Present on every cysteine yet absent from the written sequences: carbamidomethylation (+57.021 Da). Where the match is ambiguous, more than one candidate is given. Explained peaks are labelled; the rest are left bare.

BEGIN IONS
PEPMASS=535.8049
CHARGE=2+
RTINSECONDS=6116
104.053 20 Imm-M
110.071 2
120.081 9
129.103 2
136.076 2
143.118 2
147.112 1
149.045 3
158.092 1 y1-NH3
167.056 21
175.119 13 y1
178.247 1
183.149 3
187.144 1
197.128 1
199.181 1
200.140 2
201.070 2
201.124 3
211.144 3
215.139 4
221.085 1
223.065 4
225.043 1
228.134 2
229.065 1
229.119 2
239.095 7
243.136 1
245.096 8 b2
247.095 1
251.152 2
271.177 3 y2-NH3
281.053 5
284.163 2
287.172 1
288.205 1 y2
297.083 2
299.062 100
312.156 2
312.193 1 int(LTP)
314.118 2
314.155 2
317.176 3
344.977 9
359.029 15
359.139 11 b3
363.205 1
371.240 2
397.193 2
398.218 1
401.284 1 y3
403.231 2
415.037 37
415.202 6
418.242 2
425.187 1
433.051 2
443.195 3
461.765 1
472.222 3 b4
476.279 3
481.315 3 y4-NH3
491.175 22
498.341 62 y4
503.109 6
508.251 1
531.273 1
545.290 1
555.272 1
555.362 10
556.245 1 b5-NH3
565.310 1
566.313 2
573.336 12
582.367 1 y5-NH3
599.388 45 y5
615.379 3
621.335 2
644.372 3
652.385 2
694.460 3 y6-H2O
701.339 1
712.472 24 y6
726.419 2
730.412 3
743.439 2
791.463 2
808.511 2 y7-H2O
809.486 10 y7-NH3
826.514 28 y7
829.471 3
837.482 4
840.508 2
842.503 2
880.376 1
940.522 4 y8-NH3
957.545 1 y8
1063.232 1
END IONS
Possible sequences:
* (+42.01)-AMNLTPILR: 99%
Precursor mass error: -0.1 ppm
Matched intensity: 39%
Cleavages seen: 8 of 8
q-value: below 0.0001
Measured neutral mass: 1069.595 Da

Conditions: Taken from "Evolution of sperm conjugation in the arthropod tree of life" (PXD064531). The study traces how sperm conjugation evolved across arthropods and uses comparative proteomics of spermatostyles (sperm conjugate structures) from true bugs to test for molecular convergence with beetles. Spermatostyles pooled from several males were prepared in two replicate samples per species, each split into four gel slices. Sample details: organism: Cuerna striata; material: spermatostyles (pooled from several males); extract: SDS-PAGE gel slice, in-gel tryptic digest; fraction: gel slice 2. Proteolytic enzyme: trypsin. The data come from Orbitrap Fusion Lumos.